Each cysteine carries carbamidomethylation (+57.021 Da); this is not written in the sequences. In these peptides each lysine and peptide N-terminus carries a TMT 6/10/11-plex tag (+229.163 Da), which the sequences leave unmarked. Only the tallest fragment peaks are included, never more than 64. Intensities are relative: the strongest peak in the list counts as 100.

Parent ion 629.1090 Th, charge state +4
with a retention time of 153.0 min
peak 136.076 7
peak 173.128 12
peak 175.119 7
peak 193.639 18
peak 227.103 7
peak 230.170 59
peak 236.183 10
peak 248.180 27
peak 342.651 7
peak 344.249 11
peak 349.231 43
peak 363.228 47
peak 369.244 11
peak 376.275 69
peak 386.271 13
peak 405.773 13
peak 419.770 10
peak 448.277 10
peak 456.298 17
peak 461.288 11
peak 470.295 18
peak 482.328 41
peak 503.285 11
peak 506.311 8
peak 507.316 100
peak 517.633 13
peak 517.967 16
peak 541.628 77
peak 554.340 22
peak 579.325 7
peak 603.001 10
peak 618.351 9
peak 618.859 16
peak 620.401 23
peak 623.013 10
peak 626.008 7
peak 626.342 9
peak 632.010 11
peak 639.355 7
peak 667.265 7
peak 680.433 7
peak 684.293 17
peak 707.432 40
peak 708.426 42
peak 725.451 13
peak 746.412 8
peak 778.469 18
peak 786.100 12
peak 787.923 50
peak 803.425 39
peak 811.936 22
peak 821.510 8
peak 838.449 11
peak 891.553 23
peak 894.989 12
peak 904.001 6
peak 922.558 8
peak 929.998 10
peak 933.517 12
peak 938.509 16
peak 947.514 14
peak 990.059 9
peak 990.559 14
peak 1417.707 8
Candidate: RLPELTPAERDDLASIMK (prob. 0.99)
Modifications: only the fixed ones
Chemical formula: C104[13C]8H191N27[15N]2O33S
Calculated monoisotopic mass: 2512.4089 Da
Intensity explained: 73%
Bonds covered: 13 of 17
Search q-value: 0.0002
Source protein: Galactose-1-phosphate uridylyltransferase (GALT, P07902)
Location: 263-280
Organism: Homo sapiens
Observed mass: 2512.407 Da
Peak identities:
m/z 376.28: y1
m/z 507.32: y2
m/z 620.40: y3
m/z 707.43: y4
m/z 778.47: y5
m/z 891.55: y6
m/z 639.36: y9²⁺
m/z 787.92: y12²⁺
m/z 838.45: y13²⁺
m/z 894.99: y14²⁺
m/z 386.27: b1
m/z 193.64: b1²⁺
m/z 725.45: b4
m/z 363.23: b4²⁺
m/z 419.77: b5²⁺
m/z 470.30: b6²⁺
m/z 554.34: b8²⁺
m/z 618.86: b9²⁺
m/z 503.29: b11³⁺
m/z 811.94: b12²⁺
m/z 541.63: b12³⁺
m/z 579.33: b13³⁺
m/z 904.00: b14²⁺
m/z 603.00: b14³⁺
m/z 947.51: b15²⁺
m/z 632.01: b15³⁺
m/z 482.33: b2-NH3
m/z 708.43: b4-NH3
m/z 821.51: b5-NH3
m/z 922.56: b6-NH3
m/z 461.29: b6-H2O²⁺
m/z 803.43: b12-NH3²⁺
m/z 938.51: b15-H2O²⁺
m/z 227.10: int PE
m/z 684.29: int PAERDD
m/z 230.17: cleaved tag

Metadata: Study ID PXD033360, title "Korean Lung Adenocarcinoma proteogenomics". The sample is from Homo sapiens. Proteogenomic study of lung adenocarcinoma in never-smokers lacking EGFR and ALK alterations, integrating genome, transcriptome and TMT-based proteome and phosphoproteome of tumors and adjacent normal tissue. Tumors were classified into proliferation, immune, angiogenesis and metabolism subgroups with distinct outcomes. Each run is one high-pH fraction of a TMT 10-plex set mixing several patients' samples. Sample conditions: material: lung tissue; clinical group: never-smoker lung adenocarcinoma without EGFR or ALK alteration; extract: tryptic peptides, high-pH reversed-phase fraction, global proteome; fraction: 21. The proteins underwent trypsin digestion. Acquisition: HCD on Q Exactive.